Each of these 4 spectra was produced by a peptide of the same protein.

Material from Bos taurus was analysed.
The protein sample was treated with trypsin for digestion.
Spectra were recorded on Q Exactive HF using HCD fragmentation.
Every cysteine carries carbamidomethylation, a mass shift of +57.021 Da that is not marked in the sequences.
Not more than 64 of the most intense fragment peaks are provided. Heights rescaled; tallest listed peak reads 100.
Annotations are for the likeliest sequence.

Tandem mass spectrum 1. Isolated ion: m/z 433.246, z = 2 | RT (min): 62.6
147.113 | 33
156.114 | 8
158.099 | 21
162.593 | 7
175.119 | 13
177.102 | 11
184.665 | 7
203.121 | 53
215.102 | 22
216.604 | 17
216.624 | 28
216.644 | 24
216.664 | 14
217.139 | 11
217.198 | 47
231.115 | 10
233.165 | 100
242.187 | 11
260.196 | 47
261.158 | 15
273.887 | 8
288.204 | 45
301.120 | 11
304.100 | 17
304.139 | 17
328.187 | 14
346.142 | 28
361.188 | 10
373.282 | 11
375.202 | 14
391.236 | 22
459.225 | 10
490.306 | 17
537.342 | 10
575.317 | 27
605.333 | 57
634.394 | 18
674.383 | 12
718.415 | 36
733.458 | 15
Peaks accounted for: 147.113 is y1, 260.196 is y2, 391.236 is y3, 490.306 is y4, 605.333 is y5, 718.415 is y6, 261.158 is b2, 242.187 is y2-H2O, 233.165 is a2, 328.187 is int LDV, 346.142 is int DVM, 459.225 is int LDVM
ID: FLDVMLK
P(correct): 0.99

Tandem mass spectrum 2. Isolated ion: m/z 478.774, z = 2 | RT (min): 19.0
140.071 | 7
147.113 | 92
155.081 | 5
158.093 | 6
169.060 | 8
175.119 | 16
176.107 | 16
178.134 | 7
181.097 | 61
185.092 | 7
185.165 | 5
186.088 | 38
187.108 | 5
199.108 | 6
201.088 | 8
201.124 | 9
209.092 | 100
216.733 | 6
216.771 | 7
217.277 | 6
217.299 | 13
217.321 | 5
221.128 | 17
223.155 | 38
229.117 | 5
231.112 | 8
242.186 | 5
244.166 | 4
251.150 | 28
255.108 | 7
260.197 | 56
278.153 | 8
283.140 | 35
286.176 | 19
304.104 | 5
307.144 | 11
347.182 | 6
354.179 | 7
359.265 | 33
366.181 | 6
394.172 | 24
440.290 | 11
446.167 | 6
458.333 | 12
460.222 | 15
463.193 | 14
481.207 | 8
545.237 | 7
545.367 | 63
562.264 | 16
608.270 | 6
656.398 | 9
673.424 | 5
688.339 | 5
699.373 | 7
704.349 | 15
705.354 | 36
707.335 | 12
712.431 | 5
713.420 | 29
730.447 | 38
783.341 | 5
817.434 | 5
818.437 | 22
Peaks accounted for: 147.113 is y1, 260.197 is y2, 359.265 is y3, 458.333 is y4, 545.367 is y5, 673.424 is y6, 730.447 is y7, 242.186 is y2-H2O, 656.398 is y6-NH3, 712.431 is y7-H2O, 713.420 is y7-NH3, 209.092 is b2-H2O, 394.172 is b4-H2O, 481.207 is b5-H2O, 199.108 is a2, 155.081 is int PG, 158.093 is int GQ-CO, 186.088 is int GQ, 187.108 is int SV, 283.140 is int PGQ, 286.176 is int SVV
ID: EPGQSVVIK
P(correct): 0.99

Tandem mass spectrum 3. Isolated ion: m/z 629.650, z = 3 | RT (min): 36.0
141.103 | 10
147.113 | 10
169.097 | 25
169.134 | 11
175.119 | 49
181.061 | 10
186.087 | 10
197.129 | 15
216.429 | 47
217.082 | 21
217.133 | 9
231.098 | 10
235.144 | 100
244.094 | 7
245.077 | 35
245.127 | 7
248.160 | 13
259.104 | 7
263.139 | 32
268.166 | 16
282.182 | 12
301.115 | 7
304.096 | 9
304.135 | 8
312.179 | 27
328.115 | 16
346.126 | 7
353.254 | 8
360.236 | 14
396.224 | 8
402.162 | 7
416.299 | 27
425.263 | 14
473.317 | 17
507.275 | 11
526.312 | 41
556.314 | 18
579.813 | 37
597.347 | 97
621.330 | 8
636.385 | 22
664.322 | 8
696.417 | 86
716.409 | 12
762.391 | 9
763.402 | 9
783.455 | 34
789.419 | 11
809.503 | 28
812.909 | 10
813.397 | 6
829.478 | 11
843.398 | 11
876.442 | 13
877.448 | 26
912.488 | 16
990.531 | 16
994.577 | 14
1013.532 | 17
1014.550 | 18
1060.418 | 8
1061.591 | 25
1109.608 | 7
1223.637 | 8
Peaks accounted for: 175.119 is y1, 312.179 is y2, 425.263 is y3, 526.312 is y4, 597.347 is y5, 696.417 is y6, 809.503 is y7, 994.577 is y9, 1109.608 is y10, 1223.637 is y11, 762.391 is y14²⁺, 812.909 is y15²⁺, 263.139 is b2, 245.127 is b2-H2O, 235.144 is a2, 186.087 is int GQ, 244.094 is int NE, 301.115 is int GNE, 402.162 is int TGNE
ID: VYTGNENDGQIVATIHR
P(correct): 0.99

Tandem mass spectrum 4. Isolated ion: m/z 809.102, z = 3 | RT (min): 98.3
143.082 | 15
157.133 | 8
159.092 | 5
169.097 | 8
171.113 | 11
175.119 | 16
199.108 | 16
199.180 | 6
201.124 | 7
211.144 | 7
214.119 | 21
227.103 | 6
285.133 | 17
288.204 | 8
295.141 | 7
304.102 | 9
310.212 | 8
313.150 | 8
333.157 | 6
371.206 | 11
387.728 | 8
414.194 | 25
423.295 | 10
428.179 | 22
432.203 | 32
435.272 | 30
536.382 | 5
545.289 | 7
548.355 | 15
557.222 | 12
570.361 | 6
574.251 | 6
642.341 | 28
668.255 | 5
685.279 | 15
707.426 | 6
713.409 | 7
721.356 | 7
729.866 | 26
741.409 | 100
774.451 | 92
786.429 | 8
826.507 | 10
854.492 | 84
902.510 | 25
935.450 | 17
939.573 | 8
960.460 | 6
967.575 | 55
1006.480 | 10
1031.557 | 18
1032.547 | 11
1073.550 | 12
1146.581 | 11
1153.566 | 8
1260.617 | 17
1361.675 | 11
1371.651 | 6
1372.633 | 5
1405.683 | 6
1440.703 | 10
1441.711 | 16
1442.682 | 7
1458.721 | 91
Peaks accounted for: 175.119 is y1, 288.204 is y2, 435.272 is y3, 548.355 is y4, 774.451 is y6, 387.728 is y6²⁺, 902.510 is y7, 1031.557 is y8, 1146.581 is y9, 1260.617 is y10, 1361.675 is y11, 1458.721 is y12, 729.866 is y12²⁺, 285.133 is b2, 432.203 is b3, 642.341 is b5, 741.409 is b6, 371.206 is b6²⁺, 854.492 is b7, 967.575 is b8, 1440.703 is y12-H2O, 721.356 is y12-NH3²⁺, 414.194 is b3-H2O, 713.409 is a6, 171.113 is int PT-CO, 199.108 is int PT, 211.144 is int PI, 227.103 is int PE, 295.141 is int PTN-H2O, 310.212 is int PIV, 313.150 is int PTN, 423.295 is int PIVI, 428.179 is int PTND, 536.382 is int PIVII, 557.222 is int PTNDE, 685.279 is int PTNDEQ, 1441.711 is y12-H2O M+1
ID: HFFPIVIIPTNDEQPEIFIR
P(correct): 0.99

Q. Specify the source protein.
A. FRAS1-related extracellular matrix protein 2 (FREM2, F1MFH3).